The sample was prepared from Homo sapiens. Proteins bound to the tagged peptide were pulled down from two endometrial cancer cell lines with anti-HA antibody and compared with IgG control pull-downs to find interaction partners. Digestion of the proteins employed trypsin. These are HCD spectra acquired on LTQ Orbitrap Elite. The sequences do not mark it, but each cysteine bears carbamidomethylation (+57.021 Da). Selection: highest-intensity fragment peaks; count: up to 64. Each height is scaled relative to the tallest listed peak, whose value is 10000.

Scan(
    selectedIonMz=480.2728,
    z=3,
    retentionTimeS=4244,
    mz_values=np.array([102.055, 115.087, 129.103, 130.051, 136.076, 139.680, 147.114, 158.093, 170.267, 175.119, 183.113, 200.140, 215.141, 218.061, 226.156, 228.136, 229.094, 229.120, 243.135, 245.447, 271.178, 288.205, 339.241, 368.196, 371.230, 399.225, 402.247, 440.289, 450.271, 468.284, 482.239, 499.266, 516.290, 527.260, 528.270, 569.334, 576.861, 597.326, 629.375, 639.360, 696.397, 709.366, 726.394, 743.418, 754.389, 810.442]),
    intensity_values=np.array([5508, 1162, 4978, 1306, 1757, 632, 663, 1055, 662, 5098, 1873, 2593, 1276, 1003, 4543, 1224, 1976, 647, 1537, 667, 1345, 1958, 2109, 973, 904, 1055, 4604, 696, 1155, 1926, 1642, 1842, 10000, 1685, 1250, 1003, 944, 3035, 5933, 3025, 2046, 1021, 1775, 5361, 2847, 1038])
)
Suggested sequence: PKLEEVNLNNIR
Posterior probability: 0.99
Calculated mass: 1437.7940 Da
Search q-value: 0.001
Species: Homo sapiens
Measured neutral mass: 1437.797 Da
Cleavage: one end was not made by the enzyme
Order taken from the database: P1-K2
Identified fragments: 175.119: y1 | 288.205: y2 | 402.247: y3 | 516.290: y4 | 629.375: y5 | 743.418: y6 | 226.156: b2 | 339.241: b3 | 468.284: b4 | 597.326: b5 | 696.397: b6 | 810.442: b7 | 158.093: y1-NH3 | 271.178: y2-NH3 | 499.266: y4-NH3 | 726.394: y6-NH3 | 450.271: b4-H2O | 440.289: a4 | 569.334: a5 | 200.140: internal-NL-CO | 215.141: internal-LE-CO | 228.136: internal-NL | 229.094: internal-NN | 229.120: internal-EV | 243.135: internal-LE | 371.230: internal-KLE | 102.055: imm. E